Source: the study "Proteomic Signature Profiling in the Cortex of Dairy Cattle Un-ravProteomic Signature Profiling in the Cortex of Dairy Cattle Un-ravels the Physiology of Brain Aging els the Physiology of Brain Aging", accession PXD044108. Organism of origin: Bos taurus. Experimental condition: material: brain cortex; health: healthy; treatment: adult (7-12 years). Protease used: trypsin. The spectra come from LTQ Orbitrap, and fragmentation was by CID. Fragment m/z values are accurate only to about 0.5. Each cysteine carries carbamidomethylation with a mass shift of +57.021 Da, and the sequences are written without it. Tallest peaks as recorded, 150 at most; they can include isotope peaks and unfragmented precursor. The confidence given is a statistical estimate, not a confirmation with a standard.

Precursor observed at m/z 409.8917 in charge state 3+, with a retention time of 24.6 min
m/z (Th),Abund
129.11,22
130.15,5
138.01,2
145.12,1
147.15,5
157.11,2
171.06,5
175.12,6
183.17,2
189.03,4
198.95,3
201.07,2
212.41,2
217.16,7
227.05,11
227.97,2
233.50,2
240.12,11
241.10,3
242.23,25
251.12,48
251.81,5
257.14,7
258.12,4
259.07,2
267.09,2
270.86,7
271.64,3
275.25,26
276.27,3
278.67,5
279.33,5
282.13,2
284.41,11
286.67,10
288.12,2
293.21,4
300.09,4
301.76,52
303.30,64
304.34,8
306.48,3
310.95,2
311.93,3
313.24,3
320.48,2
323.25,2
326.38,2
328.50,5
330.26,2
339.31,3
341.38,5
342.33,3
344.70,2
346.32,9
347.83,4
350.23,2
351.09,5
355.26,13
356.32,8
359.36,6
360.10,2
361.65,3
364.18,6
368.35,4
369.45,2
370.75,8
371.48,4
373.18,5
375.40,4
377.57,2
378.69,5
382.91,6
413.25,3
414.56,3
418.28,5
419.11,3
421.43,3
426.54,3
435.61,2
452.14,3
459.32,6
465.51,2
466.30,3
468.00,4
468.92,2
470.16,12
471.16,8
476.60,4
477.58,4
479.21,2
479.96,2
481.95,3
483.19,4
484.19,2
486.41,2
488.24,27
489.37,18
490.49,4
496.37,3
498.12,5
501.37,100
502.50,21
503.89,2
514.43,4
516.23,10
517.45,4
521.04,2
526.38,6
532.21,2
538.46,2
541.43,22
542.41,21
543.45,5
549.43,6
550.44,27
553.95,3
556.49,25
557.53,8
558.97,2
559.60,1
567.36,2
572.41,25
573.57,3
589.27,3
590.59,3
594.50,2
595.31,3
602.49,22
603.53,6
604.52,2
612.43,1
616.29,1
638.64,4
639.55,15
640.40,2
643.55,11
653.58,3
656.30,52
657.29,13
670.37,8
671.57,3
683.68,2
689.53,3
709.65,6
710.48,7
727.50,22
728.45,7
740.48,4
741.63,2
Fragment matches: y1 147.15, y2 275.25, y4 501.37, y4++ 251.12, y5 572.41, y5++ 286.67, y6 643.55, y7 740.48, y10++ 550.44, b4 488.24, b6 656.30, b7 727.50, b2-H2O 240.12, b5-H2O++ 284.41, b10++ or y10-H2O++ 541.43, y4 M+1 502.50, y5 M+1 573.57, b6 M+1 657.29, b7 M+1 728.45, y7 M+1 741.63
Ranking:
1. KEETPAAPEKK (firm)
Molecular formula: C53H90N14O19
Monoisotopic mass: 1226.6507 Da
Precursor mass error: +2.1 ppm
Intensity explained: 38%
Backbone bonds with an ion: 7 of 10
Protein match: Neurofilament heavy polypeptide (NEFH, A0AAA9TL86)